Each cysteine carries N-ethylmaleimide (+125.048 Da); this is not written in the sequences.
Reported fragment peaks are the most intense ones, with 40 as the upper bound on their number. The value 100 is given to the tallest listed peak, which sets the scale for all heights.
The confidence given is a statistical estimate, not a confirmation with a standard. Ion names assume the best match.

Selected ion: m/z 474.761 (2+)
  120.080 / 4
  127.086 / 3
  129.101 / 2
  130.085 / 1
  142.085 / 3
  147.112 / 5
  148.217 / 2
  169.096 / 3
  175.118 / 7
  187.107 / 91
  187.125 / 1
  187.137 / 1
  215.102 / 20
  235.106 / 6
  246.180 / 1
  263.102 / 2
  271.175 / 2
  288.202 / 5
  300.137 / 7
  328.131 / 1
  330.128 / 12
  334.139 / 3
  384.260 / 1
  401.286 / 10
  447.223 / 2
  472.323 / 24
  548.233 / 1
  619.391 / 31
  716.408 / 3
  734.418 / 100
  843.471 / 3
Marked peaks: y6 (734.418); a2 (187.107); y5 (619.391); y4 (472.323); b2 (215.102); b3 (330.128); y3 (401.286); y1 (175.118); int. DF-CO (235.106); y2 (288.202); immonium F (120.080); int. DFA (334.139); y6-H2O (716.408); int. DF (263.102); y2-NH3 (271.175); int. DFAI (447.223); b5 (548.233); y3-NH3 (384.260)
Top hit: DVDFAIIR
Certainty: 0.99
Mods: none; Calculated mass: 947.5076 Da; Explained intensity: 91%; Bond coverage: 6 of 7; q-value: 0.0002; Observed mass: 947.507 Da; Order not fixed by the main ion series: D1-V2

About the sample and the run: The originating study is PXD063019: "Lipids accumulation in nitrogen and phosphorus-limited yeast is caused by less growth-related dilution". Species in the dataset: Yarrowia lipolytica and Rhodotorula toruloides. The sample: strain: IFO0880; material: cells; method: label-free data-dependent acquisition, Orbitrap Fusion Lumos. Proteolysis was carried out with trypsin. For these spectra the fragmentation method was HCD.